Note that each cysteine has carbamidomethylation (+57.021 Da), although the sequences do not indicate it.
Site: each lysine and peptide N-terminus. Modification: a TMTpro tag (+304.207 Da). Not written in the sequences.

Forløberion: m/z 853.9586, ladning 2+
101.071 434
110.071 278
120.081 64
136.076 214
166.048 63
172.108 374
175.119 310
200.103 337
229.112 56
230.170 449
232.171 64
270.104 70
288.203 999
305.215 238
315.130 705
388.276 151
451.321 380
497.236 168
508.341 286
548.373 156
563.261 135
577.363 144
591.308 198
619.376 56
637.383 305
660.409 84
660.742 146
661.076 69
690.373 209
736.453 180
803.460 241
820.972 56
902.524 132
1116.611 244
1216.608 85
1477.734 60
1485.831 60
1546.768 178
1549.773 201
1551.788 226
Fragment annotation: {"175.119": "y(1)", "288.203": "y(2)", "305.215": "whole tag", "563.261": "y(4)", "591.308": "b(3)", "690.373": "b(4)", "803.460": "b(5)", "902.524": "b(6)", "1116.611": "y(9)"}
Ranked matches:
1) GNDVLVIECN(deam)LR - 0.99
Chemical formula: C66[13C]7H124N18[15N]2O24S; Explained intensity: 31%; Bond coverage: 7 of 11; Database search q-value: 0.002; Protein's organism: Homo sapiens; Observed mass: 1705.903 Da; Order not fixed by the main ion series: G1-D3, I7-E8, C9-N10

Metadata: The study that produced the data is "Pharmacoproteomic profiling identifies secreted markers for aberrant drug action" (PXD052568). Derived from Homo sapiens. Experimental condition: strain: HepaRG. Digestion: trypsin.